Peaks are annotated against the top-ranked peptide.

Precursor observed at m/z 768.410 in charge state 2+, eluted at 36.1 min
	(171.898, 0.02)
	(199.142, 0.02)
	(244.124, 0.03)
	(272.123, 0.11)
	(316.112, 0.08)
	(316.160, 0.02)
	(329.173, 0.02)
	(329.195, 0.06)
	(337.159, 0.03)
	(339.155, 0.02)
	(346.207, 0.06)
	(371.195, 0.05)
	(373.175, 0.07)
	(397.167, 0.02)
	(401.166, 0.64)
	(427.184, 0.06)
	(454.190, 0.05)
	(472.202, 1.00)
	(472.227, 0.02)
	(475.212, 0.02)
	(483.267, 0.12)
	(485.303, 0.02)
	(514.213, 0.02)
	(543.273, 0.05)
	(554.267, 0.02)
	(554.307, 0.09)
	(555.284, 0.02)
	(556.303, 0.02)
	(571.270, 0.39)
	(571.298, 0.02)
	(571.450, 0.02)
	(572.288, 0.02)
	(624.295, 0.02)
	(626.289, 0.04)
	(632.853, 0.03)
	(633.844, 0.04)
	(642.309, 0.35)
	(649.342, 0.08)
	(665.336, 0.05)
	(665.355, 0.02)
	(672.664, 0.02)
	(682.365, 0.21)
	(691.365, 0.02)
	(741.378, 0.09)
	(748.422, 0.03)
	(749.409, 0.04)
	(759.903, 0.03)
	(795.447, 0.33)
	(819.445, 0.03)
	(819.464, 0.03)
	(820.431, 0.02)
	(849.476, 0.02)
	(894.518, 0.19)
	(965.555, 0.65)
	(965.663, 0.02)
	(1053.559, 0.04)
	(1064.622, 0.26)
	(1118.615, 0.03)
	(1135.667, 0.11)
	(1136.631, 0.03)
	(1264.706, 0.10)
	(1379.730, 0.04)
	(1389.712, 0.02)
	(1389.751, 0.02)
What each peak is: b4 472.202, y9 965.555, b3 401.166, b5 571.270, b6 642.309, y7 795.447, y10 1064.622, y6 682.365, y8 894.518, y4 483.267, y11 1135.667, b2 272.123, y12 1264.706, b7 741.378, y5 554.307, internal-DEA 316.112, a3 373.175, y3 346.207, y6-NH3 665.336, b4-H2O 454.190, internal-EAVA 371.195, a5 543.273, b10 1053.559, y13 1379.730, p-NH3^2+ 759.903, y12^2+ 632.853, b6-H2O 624.295, b13 1389.712
Top hit: (cam)-VDEAVAVLQAHQAK 90%
Theoretical neutral mass: 1534.8104 Da
Cleavages seen: 12 of 13
Stretches of unproven order: Q12-A13

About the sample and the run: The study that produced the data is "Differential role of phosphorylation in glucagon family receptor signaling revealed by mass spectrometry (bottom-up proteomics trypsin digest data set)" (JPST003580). Organism: Homo sapiens. The sample: strain: FreeStyle 293-F; material: cells; treatment: biotinylated GCGR agonist; dose: 1 µM; time: 10 min. The proteins were cleaved with trypsin.